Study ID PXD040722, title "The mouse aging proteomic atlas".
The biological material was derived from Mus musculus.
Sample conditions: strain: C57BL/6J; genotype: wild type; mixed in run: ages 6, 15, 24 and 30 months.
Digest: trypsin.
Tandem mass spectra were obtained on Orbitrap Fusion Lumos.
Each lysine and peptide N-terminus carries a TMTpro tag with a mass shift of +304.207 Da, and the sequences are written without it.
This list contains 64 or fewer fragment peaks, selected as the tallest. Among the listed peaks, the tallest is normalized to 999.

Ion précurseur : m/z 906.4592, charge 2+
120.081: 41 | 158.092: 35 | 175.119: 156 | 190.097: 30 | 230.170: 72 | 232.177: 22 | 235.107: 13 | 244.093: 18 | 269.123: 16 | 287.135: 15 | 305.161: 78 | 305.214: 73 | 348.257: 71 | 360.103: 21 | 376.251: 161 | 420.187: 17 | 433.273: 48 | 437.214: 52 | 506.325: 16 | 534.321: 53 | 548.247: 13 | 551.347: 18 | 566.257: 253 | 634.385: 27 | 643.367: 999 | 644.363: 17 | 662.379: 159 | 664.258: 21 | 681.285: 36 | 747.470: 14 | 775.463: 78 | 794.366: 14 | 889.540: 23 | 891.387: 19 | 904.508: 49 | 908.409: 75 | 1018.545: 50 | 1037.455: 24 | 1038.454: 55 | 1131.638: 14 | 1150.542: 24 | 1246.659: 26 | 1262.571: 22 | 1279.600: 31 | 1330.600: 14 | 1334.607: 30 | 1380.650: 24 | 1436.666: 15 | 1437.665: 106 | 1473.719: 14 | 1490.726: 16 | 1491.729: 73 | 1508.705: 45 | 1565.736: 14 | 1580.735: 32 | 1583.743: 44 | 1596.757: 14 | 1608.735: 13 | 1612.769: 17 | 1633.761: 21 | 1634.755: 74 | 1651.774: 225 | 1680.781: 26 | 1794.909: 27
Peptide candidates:
#1 AGTQIENIDEDFR	0.99
PTMs: only the fixed ones | Elemental formula: C71[13C]7H123N19[15N]2O28 | Calculated monoisotopic mass: 1810.9022 Da | Precursor mass error: +0.9 ppm | Bonds covered: 12 of 12 | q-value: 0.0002 | Species: Mus musculus | Precursor neutral mass: 1810.904 Da
Interpreted peaks:
y_1+	175.119
y_3+	437.214
y_4+	566.257
y_5+	681.285
y_6+	794.366
y_7+	908.409
y_8+	1037.455
y_9+	1150.542
y_12+	1436.666
b_1+	376.251
b_2+	433.273
b_3+	534.321
b_4+	662.379
b_5+	775.463
b_6+	904.508
b_7+	1018.545
b_8+	1131.638
b_9+	1246.659
b_11+	1490.726
y_1-NH3+	158.092
y_2-NH3+	305.161
y_3-NH3+	420.187
y_4-H2O+	548.247
y_5-NH3+	664.258
y_7-NH3+	891.387
b_4-H2O+	644.363
a_1+	348.257
a_3+	506.325
a_4+	634.385
a_5+	747.470
EN internal	244.093
GTQ-H2O internal	269.123
GTQ internal	287.135
DED internal	360.103
immonium F	120.081
whole tag	305.214